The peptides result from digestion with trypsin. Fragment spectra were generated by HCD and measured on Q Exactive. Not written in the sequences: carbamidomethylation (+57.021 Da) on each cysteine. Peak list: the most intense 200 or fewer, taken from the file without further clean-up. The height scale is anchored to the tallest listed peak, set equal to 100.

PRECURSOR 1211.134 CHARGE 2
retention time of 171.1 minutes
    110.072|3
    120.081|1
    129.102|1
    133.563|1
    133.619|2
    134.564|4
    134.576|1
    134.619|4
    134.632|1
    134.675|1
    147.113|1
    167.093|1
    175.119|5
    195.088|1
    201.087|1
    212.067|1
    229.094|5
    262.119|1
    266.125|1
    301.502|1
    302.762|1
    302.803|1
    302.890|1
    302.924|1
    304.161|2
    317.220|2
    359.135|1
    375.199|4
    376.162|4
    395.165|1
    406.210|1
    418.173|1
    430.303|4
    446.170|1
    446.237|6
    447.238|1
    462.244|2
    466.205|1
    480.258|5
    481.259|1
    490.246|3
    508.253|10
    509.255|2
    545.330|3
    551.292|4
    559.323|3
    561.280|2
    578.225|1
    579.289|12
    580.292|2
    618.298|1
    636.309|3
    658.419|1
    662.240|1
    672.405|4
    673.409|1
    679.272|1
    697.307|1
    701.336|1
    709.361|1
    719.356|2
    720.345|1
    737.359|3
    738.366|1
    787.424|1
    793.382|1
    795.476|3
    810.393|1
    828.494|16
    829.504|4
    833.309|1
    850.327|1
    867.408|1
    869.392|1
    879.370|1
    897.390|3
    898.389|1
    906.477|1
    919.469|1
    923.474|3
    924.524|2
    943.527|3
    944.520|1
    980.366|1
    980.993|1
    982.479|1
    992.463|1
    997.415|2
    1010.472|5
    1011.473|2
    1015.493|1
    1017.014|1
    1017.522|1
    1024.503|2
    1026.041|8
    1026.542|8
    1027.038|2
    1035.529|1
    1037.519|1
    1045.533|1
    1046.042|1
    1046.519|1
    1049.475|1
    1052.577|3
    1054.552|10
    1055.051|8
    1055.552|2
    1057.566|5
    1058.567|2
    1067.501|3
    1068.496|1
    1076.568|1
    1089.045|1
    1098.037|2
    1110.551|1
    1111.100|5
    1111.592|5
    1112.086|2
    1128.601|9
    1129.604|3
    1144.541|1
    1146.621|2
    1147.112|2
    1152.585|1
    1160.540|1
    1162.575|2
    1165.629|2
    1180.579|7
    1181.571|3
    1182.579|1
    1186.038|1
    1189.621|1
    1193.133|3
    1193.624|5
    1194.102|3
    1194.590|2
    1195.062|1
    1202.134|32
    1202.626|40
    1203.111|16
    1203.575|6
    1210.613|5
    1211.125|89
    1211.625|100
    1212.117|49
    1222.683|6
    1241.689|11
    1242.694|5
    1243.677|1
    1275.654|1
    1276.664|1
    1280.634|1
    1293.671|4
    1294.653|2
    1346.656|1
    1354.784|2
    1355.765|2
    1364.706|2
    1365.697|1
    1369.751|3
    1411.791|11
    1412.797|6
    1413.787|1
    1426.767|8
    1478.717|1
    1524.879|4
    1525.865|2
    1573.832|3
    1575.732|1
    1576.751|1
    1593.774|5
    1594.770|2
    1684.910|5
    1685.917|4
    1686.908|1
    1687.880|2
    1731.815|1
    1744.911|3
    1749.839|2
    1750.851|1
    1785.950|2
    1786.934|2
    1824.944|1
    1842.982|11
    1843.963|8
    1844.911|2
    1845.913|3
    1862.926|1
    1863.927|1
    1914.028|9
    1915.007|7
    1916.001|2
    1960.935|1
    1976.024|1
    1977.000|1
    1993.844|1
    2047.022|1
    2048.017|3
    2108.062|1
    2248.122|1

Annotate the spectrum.
175.12	y1
304.16	y2
375.20	y3
446.24	y4
559.32	y5
672.41	y6
828.49	y8
943.53	y9
1057.57	y10
1128.60	y11
1241.69	y12
1354.78	y13
1411.79	y14
1524.88	y15
1684.91	y16
1785.95	y17
1842.98	y18
1914.03	y19
1026.04	y20²⁺
1054.55	y21²⁺
1111.10	y22²⁺
1146.62	y23²⁺
201.09	b2
508.25	b5
579.29	b6
636.31	b7
737.36	b8
897.39	b9
1010.47	b10
1067.50	b11
1180.58	b12
1293.67	b13
1364.71	b14
1593.77	b16
1862.93	b19
1976.02	b20
1045.53	y21-H2O²⁺
490.25	b5-H2O
561.28	b6-H2O
618.30	b7-H2O
719.36	b8-H2O
879.37	b9-H2O
992.46	b10-H2O
1049.48	b11-H2O
1162.58	b12-H2O
1275.65	b13-H2O
1845.91	b19-NH3
923.47	b19-NH3²⁺
480.26	a5
551.29	a6
709.36	a8
869.39	a9
982.48	a10
1152.59	a12
1202.13	precursor-H2O²⁺
167.09	internal-GH-CO
195.09	internal-GH
266.13	internal-GHA
110.07	imm H
447.24	y4 13C
481.26	a5 13C
509.26	b5 13C
580.29	b6 13C
673.41	y6 13C
738.37	b8 13C
829.50	y8 13C
898.39	b9 13C
1011.47	b10 13C
1026.54	y20²⁺ 13C
1027.04	y20²⁺ 13C2
1046.04	y21-H2O²⁺ 13C
1055.05	y21²⁺ 13C
1055.55	y21²⁺ 13C2
1058.57	y10 13C
1068.50	b11 13C
1129.60	y11 13C
1202.63	precursor-H2O²⁺ 13C
1242.69	y12 13C
1276.66	b13-H2O 13C
1412.80	y14 13C
1594.77	b16 13C
1685.92	y16 13C
1686.91	y16 13C2
1863.93	b19 13C

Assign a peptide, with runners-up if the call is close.
1) EAIGHAGTCLGILANDGVLLAAER, 0.99

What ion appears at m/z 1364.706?
m/z 1364.706 = b14; the first 14 residues (EAIGHAGTCLGILA), charge 1+.

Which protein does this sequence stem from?
Proteasome subunit alpha type-4 (PSMA4, P25789, Homo sapiens), residues 26 to 49; number of other genes with the same peptide: 6.

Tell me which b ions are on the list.
b2, b5, b6, b7, b8, b9, b10, b11, b12, b13, b14, b16, b19 and b20.

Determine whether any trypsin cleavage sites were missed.
No, none.